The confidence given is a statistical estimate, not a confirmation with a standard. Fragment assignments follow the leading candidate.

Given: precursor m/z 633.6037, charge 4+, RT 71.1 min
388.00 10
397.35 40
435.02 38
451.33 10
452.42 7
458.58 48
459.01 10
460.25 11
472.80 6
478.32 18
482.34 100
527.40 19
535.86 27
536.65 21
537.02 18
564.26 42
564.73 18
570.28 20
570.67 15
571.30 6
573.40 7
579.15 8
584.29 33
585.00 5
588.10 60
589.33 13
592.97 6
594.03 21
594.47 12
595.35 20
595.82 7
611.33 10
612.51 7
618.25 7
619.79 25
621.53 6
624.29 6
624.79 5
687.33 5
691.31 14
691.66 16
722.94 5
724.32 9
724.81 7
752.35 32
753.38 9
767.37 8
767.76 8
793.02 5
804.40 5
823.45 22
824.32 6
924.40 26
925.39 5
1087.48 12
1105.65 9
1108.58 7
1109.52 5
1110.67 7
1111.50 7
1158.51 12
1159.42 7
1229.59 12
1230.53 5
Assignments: 460.25 y4, 589.33 y5, 752.35 y6, 823.45 y7, 924.40 y8, 1087.48 y9, 1158.51 y10, 1229.59 y11, 478.32 b3++, 595.35 b5++, 687.33 b7++, 722.94 b8++, 482.34 b8+++, 804.40 b9++, 594.03 b11+++, 691.66 b13+++, 767.76 b15+++, 570.67 b10+++ or y10-H2O++, 753.38 y6 iso1, 824.32 y7 iso1, 925.39 y8 iso1, 1159.42 y10 iso1, 1230.53 y11 iso1
Rank 1: (tmtpro)-AK(tmtpro)FPHLAAYTAYEVEGR
Estimated confidence: 99%
Not ruled out: none close
Chemical formula: C105[13C]14H181N25[15N]4O31
Monoisotopic mass: 2530.3829 Da
Precursor error: +1.1 ppm
Intensity explained: 38%
Bond coverage: 11 of 16
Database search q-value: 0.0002
Measured neutral mass: 2530.386 Da
Residues whose order the peaks leave open: A1-F3, P4-H5, V14-E15, G16-R17

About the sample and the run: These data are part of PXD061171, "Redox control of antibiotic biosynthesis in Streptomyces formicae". Species: Streptomyces formicae. Recorded for this sample: material: whole-cell biomass; medium: SFM agar; time: 5 days growth. The proteins were cleaved with trypsin. For these measurements the instrument was Orbitrap Eclipse and fragmentation was done by CID. Fragments were measured at unit resolution, so match them within 0.5 m/z.